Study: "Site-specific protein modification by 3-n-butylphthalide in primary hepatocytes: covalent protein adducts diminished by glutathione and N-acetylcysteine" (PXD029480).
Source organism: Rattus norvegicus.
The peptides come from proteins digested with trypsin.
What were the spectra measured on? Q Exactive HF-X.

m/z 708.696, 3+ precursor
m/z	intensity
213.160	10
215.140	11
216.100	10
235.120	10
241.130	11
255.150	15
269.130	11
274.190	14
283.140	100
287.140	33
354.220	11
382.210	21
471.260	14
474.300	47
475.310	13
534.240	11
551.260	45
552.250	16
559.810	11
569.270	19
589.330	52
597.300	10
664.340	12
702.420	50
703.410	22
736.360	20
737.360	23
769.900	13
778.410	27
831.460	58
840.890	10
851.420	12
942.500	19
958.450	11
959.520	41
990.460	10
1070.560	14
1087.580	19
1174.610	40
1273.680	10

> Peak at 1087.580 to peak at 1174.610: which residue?
The gap is 87.030, which matches serine (S), residue mass 87.032.

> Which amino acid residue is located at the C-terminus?
Arginine [R].

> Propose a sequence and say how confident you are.
- GAGTPGQPGQVSQQELDTVVR	99%

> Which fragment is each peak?
int SQ 216.100; y2 274.190; int PGQ 283.140; int PGQV 382.210; y8-H2O++ 471.260; b7-H2O 551.260; b7 569.270; y5 589.330; int PGQVSQ 597.300; y6 702.420; y14-NH3++ 769.900; y14++ 778.410; y7 831.460; y8-NH3 942.500; y8 959.520; y9-NH3 1070.560; y9 1087.580; y10 1174.610; y11 1273.680